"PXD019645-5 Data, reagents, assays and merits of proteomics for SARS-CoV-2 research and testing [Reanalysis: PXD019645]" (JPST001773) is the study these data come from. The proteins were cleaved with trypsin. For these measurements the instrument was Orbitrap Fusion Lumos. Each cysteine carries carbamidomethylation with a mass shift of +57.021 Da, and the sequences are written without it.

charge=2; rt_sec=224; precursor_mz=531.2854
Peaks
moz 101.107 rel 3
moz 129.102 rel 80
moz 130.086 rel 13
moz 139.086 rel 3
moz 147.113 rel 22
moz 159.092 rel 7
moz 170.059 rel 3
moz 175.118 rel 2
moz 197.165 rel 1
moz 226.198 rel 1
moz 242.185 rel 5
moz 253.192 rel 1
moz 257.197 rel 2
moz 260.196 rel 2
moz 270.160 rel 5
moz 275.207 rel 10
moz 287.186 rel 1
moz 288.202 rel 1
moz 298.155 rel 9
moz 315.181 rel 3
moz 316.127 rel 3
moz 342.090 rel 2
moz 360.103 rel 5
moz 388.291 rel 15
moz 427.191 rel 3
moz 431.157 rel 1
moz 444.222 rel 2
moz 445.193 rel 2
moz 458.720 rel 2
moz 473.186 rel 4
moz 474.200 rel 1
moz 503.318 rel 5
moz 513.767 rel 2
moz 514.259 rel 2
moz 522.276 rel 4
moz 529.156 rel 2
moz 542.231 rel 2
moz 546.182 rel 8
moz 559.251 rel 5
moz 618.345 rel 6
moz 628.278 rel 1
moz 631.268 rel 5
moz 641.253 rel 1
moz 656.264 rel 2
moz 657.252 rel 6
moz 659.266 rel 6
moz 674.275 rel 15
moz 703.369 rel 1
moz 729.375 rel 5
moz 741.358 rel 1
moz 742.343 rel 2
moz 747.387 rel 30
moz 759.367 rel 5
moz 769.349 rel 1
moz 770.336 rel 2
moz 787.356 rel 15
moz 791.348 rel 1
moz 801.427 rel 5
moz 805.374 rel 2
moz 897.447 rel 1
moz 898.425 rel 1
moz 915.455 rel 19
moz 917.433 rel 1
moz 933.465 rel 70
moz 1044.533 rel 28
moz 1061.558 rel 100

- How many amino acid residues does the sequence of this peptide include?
  Number of residues: 8.

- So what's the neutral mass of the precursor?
  It is 1060.556 Da, since (m/z − 1.00728) × 2 gives that value.

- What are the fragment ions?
  147.113 y1+ +K, 275.207 y2+ +K, 388.291 y3+ +L, 503.318 y4+ +D, 618.345 y5+ +D, 747.387 y6+ +E, 933.465 y7+ +W, 315.181 b2+ +KW, 444.222 b3+ +E, 559.251 b4+ +D, 674.275 b5+ +D, 787.356 b6+ +L, 915.455 b7+ +K, 129.102 y1-H2O+, 130.086 y1-NH3+, 257.197 y2-H2O+, 729.375 y6-H2O+, 458.720 y7-NH3++, 298.155 b2-NH3+, 656.264 b5-H2O+, 657.252 b5-NH3+, 769.349 b6-H2O+, 770.336 b6-NH3+, 897.447 b7-H2O+, 898.425 b7-NH3+, 101.107 a1+, 287.186 a2+, 759.367 a6+, 522.276 prec-H2O++, 1061.558 prec+, 242.185 internal LK, 316.127 internal WE, 342.090 internal EDD-H2O, 360.103 internal EDD, 431.157 internal WED, 473.186 internal EDDL, 546.182 internal WEDD, 159.092 immonium W

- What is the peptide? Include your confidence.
  KWEDDLKK (prob. 99%)